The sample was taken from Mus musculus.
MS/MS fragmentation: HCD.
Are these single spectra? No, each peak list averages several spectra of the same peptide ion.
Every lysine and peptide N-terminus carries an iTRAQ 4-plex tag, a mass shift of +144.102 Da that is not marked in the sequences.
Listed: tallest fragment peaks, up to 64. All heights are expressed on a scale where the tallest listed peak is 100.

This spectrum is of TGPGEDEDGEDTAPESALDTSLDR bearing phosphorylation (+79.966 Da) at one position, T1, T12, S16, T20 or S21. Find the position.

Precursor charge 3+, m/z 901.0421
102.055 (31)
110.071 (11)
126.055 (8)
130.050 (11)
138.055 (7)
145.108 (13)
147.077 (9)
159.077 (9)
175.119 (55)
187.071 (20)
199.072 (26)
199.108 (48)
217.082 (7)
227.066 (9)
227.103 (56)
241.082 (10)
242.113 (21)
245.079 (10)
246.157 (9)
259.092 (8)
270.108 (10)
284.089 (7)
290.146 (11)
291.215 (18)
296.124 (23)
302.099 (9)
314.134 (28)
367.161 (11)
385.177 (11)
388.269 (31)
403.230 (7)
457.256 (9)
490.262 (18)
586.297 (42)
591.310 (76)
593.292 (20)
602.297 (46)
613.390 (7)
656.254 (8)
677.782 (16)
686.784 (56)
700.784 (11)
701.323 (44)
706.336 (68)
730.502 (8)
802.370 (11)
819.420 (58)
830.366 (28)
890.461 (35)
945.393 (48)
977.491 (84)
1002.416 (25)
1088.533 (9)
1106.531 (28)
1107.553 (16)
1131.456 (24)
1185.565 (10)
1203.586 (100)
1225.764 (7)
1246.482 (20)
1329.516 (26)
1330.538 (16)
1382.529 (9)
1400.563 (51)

The fragment evidence, y11++ at 602.297, y9 at 977.491 and y11 at 1203.586, agrees with T12 but not with S16. Modification at T12 explains y5 at 591.310, y9 at 977.491 and y11 at 1203.586; modification at T20 does not. The modification must be on T12, not on S21, to fit y5 at 591.310, y9 at 977.491 and y11 at 1203.586. So it is T12: TGPGEDEDGEDT[+79.9663]APESALDTSLDR.

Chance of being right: 99%
Fragment ions:
mz,ion
1203.586,y11
977.491,y9
591.310,y5
706.336,y6
819.420,y7
227.103,internal-PE
175.119,y1
1400.563,b13-H3PO4
945.393,b8
199.108,internal-PE-CO
602.297,y11++
701.323,b6
586.297,b5
890.461,y8
102.055,imm(E)
1106.531,y10
830.366,b7
314.134,internal-PES
1329.516,b12-H3PO4
199.072,internal-ES-H2O
1002.416,b9
1131.456,b10
296.124,internal-PES-H2O
593.292,y11-H2O++
187.071,internal-GE
1246.482,b11
490.262,y4
1330.538,b12-H3PO4 isotope
145.108,tag ion
385.177,internal-APES
802.370,a7
290.146,y2
1185.565,y11-H2O
245.079,internal-ED
457.256,b4
302.099,internal-GED
1088.533,y10-H2O
246.157,b1
227.066,internal-ED-H2O
159.077,internal-SA
403.230,y3
284.089,internal-GED-H2O
217.082,internal-ES